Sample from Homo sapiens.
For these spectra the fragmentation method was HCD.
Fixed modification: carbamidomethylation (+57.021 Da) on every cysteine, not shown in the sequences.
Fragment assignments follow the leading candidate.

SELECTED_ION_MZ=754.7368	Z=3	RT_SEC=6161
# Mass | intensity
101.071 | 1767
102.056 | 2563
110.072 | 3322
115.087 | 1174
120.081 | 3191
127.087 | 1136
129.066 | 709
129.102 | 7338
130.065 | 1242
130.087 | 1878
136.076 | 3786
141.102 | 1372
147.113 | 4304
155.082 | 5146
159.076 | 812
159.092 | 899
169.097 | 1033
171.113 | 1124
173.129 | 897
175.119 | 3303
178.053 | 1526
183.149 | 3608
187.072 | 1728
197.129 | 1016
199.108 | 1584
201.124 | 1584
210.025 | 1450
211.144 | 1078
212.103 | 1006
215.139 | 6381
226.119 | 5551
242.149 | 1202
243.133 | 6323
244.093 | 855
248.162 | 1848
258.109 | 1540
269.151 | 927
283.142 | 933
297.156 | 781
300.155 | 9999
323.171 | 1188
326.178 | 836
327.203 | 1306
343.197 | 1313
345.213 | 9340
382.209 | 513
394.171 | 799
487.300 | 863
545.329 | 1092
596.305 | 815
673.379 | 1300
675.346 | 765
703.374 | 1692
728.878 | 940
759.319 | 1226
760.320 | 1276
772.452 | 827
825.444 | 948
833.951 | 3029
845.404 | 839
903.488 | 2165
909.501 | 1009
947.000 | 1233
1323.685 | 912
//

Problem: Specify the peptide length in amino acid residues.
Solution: 22 residues in total.

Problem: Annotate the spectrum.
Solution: y1 at 147.113, y2 at 248.162, y3 at 345.213, y5 at 545.329, y6 at 673.379, y7 at 772.452, y8 at 909.501, y13 2+ at 728.878, y15 2+ at 833.951, b2 at 243.133, b3 at 300.155, b7 at 596.305, y1-H2O at 129.102, y1-NH3 at 130.087, y3-H2O at 327.203, y15-NH3 2+ at 825.444, b8-H2O at 675.346, a2 at 215.139, int PG-CO at 127.087, int GA at 129.066, int AP-CO at 141.102, int PG at 155.082, int EG-CO at 159.076, int AP at 169.097, int IG at 171.113, int SL-CO at 173.129, int PI-CO at 183.149, int EG at 187.072, int PT at 199.108, int SL at 201.124, int PI at 211.144, int GAP at 226.119, int EGA at 258.109, int GAPG at 283.142, int APGA at 297.156, int PGAP at 323.171, int PIGN at 382.209, imm. Q at 101.071, imm. E at 102.056, imm. H at 110.072, imm. F at 120.081

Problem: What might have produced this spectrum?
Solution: IEGAPGAPIGNTFQHVQSLPTK, probability 99%

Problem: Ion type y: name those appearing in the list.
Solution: y1, y2, y3, y5, y6, y7, y8, y13 and y15.

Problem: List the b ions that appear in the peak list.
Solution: b2, b3 and b7.

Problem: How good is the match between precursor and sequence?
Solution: By calculation the m/z is 754.7341, which means an error of +3.6 ppm.

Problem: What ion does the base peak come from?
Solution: You are looking at b3 at m/z 300.155, which corresponds to the first 3 residues (IEG), charge 1+.